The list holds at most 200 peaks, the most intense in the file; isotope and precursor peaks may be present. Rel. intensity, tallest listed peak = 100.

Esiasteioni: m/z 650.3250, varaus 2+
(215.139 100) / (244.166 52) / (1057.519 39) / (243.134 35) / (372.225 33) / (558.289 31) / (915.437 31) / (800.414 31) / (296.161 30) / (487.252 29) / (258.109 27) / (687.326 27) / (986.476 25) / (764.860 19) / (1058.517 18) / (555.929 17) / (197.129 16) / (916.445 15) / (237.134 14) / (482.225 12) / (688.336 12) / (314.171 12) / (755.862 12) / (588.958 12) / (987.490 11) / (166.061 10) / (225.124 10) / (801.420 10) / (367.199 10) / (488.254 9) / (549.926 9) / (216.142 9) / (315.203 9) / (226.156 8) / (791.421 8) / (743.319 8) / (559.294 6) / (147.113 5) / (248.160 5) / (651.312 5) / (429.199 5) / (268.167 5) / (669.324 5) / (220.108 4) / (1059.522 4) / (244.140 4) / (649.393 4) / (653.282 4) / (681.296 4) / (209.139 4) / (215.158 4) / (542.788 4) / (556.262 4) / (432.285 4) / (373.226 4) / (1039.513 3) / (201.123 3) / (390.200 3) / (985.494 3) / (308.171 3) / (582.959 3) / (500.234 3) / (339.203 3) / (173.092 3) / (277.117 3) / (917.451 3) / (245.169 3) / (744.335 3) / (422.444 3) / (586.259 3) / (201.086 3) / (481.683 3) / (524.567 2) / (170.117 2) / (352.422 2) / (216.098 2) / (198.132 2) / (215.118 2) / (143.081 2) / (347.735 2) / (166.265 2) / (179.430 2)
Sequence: EIAADLEAN(deam)GAPK (confidence 99%)
Mods: deamidation on N9; Calculated monoisotopic mass: 1298.6354 Da; Error: +0.0 ppm; Share of listed intensity explained: 74%; Protein: cytochrome-c oxidase (fixN, Q6MK05); Protein positions: 670-682; Measured neutral mass: 1298.635 Da; Stretches of unproven order: E1-I2
Assigned peaks: 143.081: internal AA | 147.113: y1 | 173.092: internal EA-CO | 201.086: internal EA | 215.139: a2 | 216.142: a2 13C | 225.124: b2-H2O | 226.156: y2-H2O | 243.134: b2 | 244.140: b2 13C | 244.166: y2 | 245.169: y2 13C | 258.109: internal AAD | 296.161: b3-H2O | 314.171: b3 | 315.203: y3 | 367.199: b4-H2O | 372.225: y4 | 373.226: y4 13C | 429.199: internal ADLE | 482.225: b5-H2O | 487.252: y5 | 488.254: y5 13C | 500.234: b5 | 558.289: y6 | 559.294: y6 13C | 669.324: y7-H2O | 687.326: y7 | 688.336: y7 13C | 800.414: y8 | 801.420: y8 13C | 915.437: y9 | 916.445: y9 13C | 917.451: y9 13C2 | 986.476: y10 | 1039.513: y11-H2O | 1057.519: y11 | 1058.517: y11 13C | 1059.522: y11 13C2

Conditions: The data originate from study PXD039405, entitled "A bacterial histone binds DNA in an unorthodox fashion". Experimental condition: organism: Bdellovibrio bacteriovorus; material: cells; extract: whole cell extract; method: Q Exactive, HCD, 120 min gradient. The protein sample was treated with trypsin for digestion. The peptide ions were fragmented by HCD.